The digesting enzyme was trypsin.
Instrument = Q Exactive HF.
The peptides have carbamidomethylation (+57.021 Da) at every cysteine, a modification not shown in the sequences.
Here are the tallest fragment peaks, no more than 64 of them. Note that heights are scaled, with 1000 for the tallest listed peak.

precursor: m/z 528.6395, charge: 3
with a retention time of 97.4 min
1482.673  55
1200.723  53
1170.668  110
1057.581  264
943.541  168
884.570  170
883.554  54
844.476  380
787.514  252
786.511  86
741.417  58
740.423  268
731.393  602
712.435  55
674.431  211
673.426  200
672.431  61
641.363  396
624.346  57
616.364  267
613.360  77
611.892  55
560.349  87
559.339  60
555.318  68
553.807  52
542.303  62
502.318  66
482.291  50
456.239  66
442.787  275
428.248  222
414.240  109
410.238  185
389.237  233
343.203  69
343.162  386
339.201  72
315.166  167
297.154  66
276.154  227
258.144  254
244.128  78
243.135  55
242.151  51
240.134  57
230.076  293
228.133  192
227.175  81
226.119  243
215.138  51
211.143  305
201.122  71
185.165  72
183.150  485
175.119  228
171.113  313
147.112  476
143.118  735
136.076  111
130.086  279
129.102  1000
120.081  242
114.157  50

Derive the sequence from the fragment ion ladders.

The precursor m/z of 528.6395 at charge 3+ translates to a neutral mass of 1582.897 Da.

With water plus a proton (19.018) as the starting point, the y ladder from the C-terminus reads:
y1 147.112: +128.094 = K
y2 276.154: +129.042 = E
y3 389.237: +113.083 = L/I
y4 502.318: +113.081 = L/I
y5 616.364: +114.046 = N
y6 731.393: +115.029 = D
y7 844.476: +113.083 = L/I
y8 943.541: +99.065 = V
y9 1057.581: +114.040 = N
y10 1170.668: +113.087 = L/I
MH+ minus the last y ion: 413.24 = a gap, left open

b series, reading in from the N-terminus, initial value a proton (1.007):
b2 171.113: +170.106 = possibly A + V, or G + L/I
b4 414.240: +243.127 = possibly D + K, or R + S
b6 641.363: +227.123 = possibly A + R, or L/I + N, or Q + V
b7 740.423: +99.060 = V

These singly charged ions give only part of the sequence: (170.106 Da)(243.127 Da)LNVLDNLLEK. Read L as L or I.

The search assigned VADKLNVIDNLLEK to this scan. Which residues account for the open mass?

Gap 170.106 -> VA (170.106)
Gap 243.127 -> DK (243.122)
Peptide mass: 1582.893 Da (calculated).

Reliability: 0.99
Marked peaks:
ion	m/z
y1-H2O	129.102
y1-NH3	130.086
a2	143.118
y1	147.112
b2	171.113
internal LE-CO	215.138
internal LL	227.175
internal LN	228.133
internal DN	230.076
internal LE	243.135
internal DK	244.128
a3	258.144
y2	276.154
internal ADK	315.166
internal IDN	343.162
y3	389.237
b4	414.240
internal ADKL	428.248
y4	502.318
a6	613.360
y5	616.364
b6	641.363
a7	712.435
y6	731.393
b7	740.423
y7	844.476
y8	943.541
y9	1057.581
y10	1170.668